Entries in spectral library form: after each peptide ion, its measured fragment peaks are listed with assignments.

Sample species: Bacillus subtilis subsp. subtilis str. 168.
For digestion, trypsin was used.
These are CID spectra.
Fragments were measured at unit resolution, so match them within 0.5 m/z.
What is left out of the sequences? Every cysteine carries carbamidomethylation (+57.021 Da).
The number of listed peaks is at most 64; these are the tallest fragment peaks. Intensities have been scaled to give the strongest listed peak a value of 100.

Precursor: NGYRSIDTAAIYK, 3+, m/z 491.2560
• 479.7 [100]
• 781.5 [38] = y7+
• 651.1 [38] = y11++
• 679.6 [37] = y12++
• 469.8 [34]
• 666.5 [33] = y6+
• 482.7 [28]
• 473.8 [27]
• 332.3 [21]
• 323.6 [21]
• 565.5 [18] = y5+
• 782.6 [14] = y7+ isotope
• 481.7 [13]
• 423.3 [12] = y3+
• 722.5 [12]
• 470.5 [12]
• 569.6 [11] = y10++
• 734.5 [10]
• 445.5 [10] = b8-H2O++
• 315.2 [10]
• 465.7 [10]
• 337.6 [10]
• 472.2 [10]
• 310.1 [9] = y2+
• 367.9 [8]
• 474.4 [8]
• 480.6 [8]
• 623.5 [8]
• 471.6 [8]
• 835.6 [8]
• 454.4 [7]
• 395.0 [7]
• 691.5 [7] = b6+
• 684.4 [7]
• 642.1 [7]
• 670.5 [7]
• 367.2 [6]
• 391.4 [6] = y7++
• 667.5 [6] = y6+ isotope
• 476.1 [6]
• 763.5 [5]
• 494.3 [5] = y4+
• 403.8 [5] = b7++
• 467.2 [5]
• 382.2 [5]
• 675.5 [5]
• 461.5 [4]
• 458.5 [4]
• 483.4 [4]
• 456.0 [4]
• 459.7 [4]
• 665.3 [4]
• 436.7 [4]
• 789.5 [4]
• 561.2 [4]
• 381.2 [4]
• 324.3 [4]
• 779.6 [4]
• 333.9 [4] = y6++
• 836.8 [4]
• 328.7 [3]
• 302.8 [3]
• 566.4 [3] = y5+ isotope
• 431.7 [3]
Estimated confidence: 0.99